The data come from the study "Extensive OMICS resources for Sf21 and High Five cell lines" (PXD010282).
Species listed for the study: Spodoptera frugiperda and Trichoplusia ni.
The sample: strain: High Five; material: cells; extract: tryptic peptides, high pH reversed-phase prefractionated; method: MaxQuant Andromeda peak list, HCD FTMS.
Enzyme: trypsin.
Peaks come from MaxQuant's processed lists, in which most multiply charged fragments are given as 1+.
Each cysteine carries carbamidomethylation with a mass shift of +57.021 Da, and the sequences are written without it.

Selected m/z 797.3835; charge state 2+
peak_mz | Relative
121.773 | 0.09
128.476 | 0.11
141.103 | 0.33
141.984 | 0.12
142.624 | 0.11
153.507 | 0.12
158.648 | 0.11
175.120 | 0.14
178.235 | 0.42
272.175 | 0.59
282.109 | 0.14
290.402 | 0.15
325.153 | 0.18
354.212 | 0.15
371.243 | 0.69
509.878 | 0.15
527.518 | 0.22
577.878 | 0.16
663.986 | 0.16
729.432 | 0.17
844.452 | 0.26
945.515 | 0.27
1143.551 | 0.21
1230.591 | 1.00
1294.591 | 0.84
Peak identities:
y1 +R	175.120
y3 +PV	371.243
y7	729.432
y8 +N[Deamidated]	844.452
y9 +T	945.515
y12 +SDM[Oxidation]	1294.591
y3-17	354.212
a2	272.175
What it could be:
  LWSDM[Oxidation]TN[Deamidated]SGTIPVR	90%
Modifications: oxidation on M5 and deamidation on N7; Elemental formula: C68H108N18O24S; Theoretical neutral mass: 1592.7505 Da; Precursor mass error: +1.2 ppm; Explained intensity: 45%; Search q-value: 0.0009; From protein: Pentatricopeptide repeat-containing protein 2, mitochondrial-like (LOC113504744, A0A7E5WRQ0); Location: 214-227; Residues whose order the peaks leave open: L1-W2, S3-M5, S8-I11, P12-V13